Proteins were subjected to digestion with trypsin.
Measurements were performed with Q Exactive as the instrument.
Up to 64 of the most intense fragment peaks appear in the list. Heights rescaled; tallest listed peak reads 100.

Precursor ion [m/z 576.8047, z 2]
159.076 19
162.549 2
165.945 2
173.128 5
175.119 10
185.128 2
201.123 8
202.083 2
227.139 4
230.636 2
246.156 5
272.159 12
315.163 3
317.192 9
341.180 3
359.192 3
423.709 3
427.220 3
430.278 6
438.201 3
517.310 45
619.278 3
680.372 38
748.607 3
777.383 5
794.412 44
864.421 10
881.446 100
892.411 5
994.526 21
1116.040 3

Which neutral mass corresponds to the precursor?
Result 1151.595 Da; calc: (m/z − 1.00728) × 2.

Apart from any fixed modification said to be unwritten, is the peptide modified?
No, none to report.

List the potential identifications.
SALSNYSLAAR, very high

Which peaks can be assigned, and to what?
881.446 -> y8 | 517.310 -> y5 | 794.412 -> y7 | 680.372 -> y6 | 994.526 -> y9 | 159.076 -> b2 | 272.159 -> b3 | 175.119 -> y1 | 864.421 -> y8-NH3 | 317.192 -> y3 | 201.123 -> internal LS | 430.278 -> y4 | 777.383 -> y7-NH3 | 173.128 -> internal LS-CO | 246.156 -> y2 | 619.278 -> b6-NH3 | 359.192 -> b4 | 341.180 -> b4-H2O | 202.083 -> internal SN | 185.128 -> internal AL

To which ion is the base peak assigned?
Identity of m/z 881.446: y8 - the last 8 residues (SNYSLAAR), charge 1+.

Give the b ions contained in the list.
b2, b3 and b4.

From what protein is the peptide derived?
Ubiquitin carboxyl-terminal hydrolase 6 (UBP6, Q949Y0), residues 130 to 140; it is shared, with other genes numbering 1.

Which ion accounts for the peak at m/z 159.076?
m/z 159.076 is identified as b2, representing the first 2 residues (SA), charge 1+.